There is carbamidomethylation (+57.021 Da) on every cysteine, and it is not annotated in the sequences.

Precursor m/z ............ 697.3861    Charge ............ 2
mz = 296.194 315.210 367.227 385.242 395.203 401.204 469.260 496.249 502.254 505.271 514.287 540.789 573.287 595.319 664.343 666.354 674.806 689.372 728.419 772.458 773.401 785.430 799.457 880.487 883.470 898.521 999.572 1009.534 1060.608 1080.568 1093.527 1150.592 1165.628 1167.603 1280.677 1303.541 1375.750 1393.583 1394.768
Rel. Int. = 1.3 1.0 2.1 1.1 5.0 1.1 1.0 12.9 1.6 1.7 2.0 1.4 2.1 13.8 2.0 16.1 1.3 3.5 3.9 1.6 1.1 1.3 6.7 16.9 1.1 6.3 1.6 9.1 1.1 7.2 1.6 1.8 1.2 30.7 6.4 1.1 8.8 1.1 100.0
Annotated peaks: 296.194 b3-H2O+ | 367.227 b4-H2O+ | 385.242 b4+ | 395.203 y3+ | 401.204 internal LSAE | 496.249 y4+ | 502.254 internal SAEK[hydroxyisobutyryl] | 505.271 y8++ | 514.287 b5+ | 540.789 y9++ | 595.319 y5+ | 666.354 y6+ | 728.419 b6+ | 799.457 b7+ | 880.487 y7+ | 898.521 b8+ | 999.572 b9+ | 1009.534 y8+ | 1080.568 y9+ | 1167.603 y10+ | 1280.677 y11+
Peptide: LLSAEK[hydroxyisobutyryl]AVTGYR
Certainty: 0.90
Modifications: hydroxyisobutyrylation on K6 | Chemical formula: C62H104N16O20 | Monoisotopic mass: 1392.7613 Da | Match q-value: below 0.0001 | Observed mass: 1392.758 Da | Order not shown by the fragments: G10-R12

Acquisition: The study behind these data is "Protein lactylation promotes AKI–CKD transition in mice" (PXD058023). The sample comes from Mus musculus. Experimental condition: material: kidney. Proteins were cut into peptides with trypsin. Note that the instrument was timsTOF Pro. Fragments with a clear isotope pattern were recalculated as singly charged ions.